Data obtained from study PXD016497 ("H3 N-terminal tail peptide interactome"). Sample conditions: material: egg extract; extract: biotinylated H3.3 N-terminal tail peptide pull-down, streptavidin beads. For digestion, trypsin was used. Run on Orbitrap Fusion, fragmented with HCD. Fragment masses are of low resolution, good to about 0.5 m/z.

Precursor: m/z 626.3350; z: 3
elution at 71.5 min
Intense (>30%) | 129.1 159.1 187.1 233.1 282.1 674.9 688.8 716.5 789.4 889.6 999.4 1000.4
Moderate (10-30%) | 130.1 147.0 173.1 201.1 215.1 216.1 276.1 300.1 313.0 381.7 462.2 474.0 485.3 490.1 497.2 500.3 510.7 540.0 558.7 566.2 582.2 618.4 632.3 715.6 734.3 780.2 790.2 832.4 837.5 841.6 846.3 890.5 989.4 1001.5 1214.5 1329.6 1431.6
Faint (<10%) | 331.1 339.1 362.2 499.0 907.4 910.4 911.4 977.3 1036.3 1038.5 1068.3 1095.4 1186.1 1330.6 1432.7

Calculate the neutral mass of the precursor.
1875.983 Da = 3 × (m/z − 1.00728).

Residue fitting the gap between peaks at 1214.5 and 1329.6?
The gap comes to 115.1. The residue that fits is aspartate (D), residue mass 115.0.

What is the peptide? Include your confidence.
VSLFTDSKPLGLEDVEK
Certainty: confident, 99%

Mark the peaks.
{"y1 +K": 147.0, "y2 +E": 276.1, "y4 +DV": 490.1, "y9": 999.4, "y9^2+": 500.3, "y11 +SK": 1214.5, "y12 +D": 1329.6, "y15^2+ +LFT": 846.3, "y16^2+ +S": 889.6, "b2 +VS": 187.1, "b3 +L": 300.1, "y1-18": 129.1, "b3-18": 282.1, "a2": 159.1, "y7 or y14^2+": 789.4, "y9 iso1": 1000.4, "y12 iso1": 1330.6}

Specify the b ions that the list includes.
b2 and b3.

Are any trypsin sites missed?
It has none.

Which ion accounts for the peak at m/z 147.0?
m/z 147.0 is labelled y1, which refers to the last residue (K), charge 1+.

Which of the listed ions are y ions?
y1, y2, y4, y9, y11, y12, y15 and y16.